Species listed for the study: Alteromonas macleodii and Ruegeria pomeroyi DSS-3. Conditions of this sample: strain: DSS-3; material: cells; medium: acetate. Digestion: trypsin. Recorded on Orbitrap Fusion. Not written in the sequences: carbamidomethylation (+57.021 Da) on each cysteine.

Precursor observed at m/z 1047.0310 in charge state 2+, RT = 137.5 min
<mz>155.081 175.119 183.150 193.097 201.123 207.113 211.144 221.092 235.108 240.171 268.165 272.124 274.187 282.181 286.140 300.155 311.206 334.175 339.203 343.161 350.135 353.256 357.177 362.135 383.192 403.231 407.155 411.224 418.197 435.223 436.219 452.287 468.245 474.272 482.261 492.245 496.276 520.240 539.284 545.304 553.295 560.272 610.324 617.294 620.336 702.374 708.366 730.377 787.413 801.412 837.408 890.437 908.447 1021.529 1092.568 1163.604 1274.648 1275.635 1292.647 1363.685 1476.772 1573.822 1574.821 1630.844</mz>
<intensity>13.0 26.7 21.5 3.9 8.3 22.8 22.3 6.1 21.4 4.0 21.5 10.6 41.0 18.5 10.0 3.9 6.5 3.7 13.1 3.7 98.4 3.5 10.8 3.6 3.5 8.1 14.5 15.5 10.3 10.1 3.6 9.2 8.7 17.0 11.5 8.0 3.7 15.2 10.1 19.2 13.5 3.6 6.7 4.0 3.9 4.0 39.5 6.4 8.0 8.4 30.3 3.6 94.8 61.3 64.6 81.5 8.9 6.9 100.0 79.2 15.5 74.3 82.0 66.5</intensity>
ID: YADLGPLAEAAIAEYAAEVR, probability 99%
Elemental formula: C94H145N23O31; Protein: 3-methyl-2-oxobutanoate hydroxymethyltransferase (panB, Q5LWP5); Location: 238-257; Protein's organism: Ruegeria pomeroyi; Stretches of unproven order: Y1-A2
Matched peaks: 1292.647 y12 | 350.135 b3 | 908.447 y8 | 1574.821 y15 M+1 | 1163.604 y11 | 1363.685 y13 | 1573.822 y15 | 1630.844 y16 | 1092.568 y10 | 1021.529 y9 | 274.187 y2 | 708.366 y6 | 837.408 y7 | 175.119 y1 | 207.113 a2 | 211.144 int PL | 183.150 int PL-CO | 268.165 int LGP | 235.108 b2 | 545.304 y5 | 282.181 int PLA | 474.272 y4 | 1476.772 y14 | 411.224 int PLAE | 520.240 b5 | 553.295 int PLAEAA | 339.203 int GPLA | 155.081 int GP | 482.261 int PLAEA | 357.177 int ADLG | 272.124 int AEA | 286.140 int DLG | 1274.648 y12-H2O | 801.412 b8 | 403.231 y3 | 787.413 y15++ | 492.245 a5 | 730.377 b7 | 617.294 b6 | 300.155 int ADL | 343.161 int AEAA | 890.437 y8-H2O | 383.192 int DLGP